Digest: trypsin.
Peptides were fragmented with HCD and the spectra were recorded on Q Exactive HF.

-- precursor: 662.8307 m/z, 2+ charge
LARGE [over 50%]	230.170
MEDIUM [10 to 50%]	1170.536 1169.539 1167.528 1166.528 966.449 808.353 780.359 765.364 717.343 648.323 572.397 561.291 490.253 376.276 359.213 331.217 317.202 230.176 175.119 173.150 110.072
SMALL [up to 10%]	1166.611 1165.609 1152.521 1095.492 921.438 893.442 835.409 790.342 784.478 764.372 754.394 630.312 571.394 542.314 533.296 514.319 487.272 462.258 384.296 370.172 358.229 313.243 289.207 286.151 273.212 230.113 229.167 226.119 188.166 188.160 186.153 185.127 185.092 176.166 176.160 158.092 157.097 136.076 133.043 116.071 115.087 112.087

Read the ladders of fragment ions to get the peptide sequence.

With m/z 662.8307 and charge 2+, the precursor has a neutral mass of 1323.647 Da.

The y series goes from the C-terminus, and its starting value is water plus a proton (19.018):
y1 175.119: +156.101 = R
y 764.372: +589.253 = a gap, left open
y 835.409: +71.037 = A
y 966.449: +131.040 = M
Interval from the last y ion to the full peptide (MH+): 358.21 = E with the terminal +229.16

The b ladder begins at 1.007 (a proton) and is read from the N-terminus:
b1 359.213: +358.206 = E with the terminal +229.16
b2 490.253: +131.040 = M
b3 561.291: +71.038 = A
b4 648.323: +87.032 = S
b5 808.353: +160.030 = C(+57.02)
b6 921.438: +113.085 = L/I
Difference between MH+ less water and the last b ion: 385.21 = a gap, left open

Across the two ladders, b 921.438 to the complement of y 175.119: 229.10 = possibly Q + T

Together the steps give [+229.1629]-EMASC[+57.0215]L<229.10>R, with each open stretch written as its mass. Leu and Ile weigh the same, so both are written L.

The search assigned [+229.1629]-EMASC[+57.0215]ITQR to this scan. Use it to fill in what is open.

229.10: TQ, 229.106 by calculation
Peptide mass: 1323.648 Da (calculated).

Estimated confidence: secure, 99%
Fragment matches: 230.170 -> intact tag | 175.119 -> y1 | 808.353 -> b5 | 359.213 -> b1 | 561.291 -> b3 | 648.323 -> b4 | 966.449 -> y8 | 490.253 -> b2 | 780.359 -> a5 | 331.217 -> a1 | 133.043 -> C(cam) immonium | 112.087 -> R-NH3 immonium | 158.092 -> y1-NH3 | 835.409 -> y7 | 630.312 -> b4-H2O | 893.442 -> a6 | 286.151 -> y2-NH3 | 790.342 -> b5-H2O | 764.372 -> y6 | 921.438 -> b6 | 462.258 -> a2 | 533.296 -> a3
Likely co-fragmented peptide: [+229.1629]-SPQPDPVK[+229.1629] (2+, m/z 663.40): 376.276 -> y1 | 542.314 -> b3 | 572.397 -> y3 | 754.394 -> b5 | 784.478 -> y5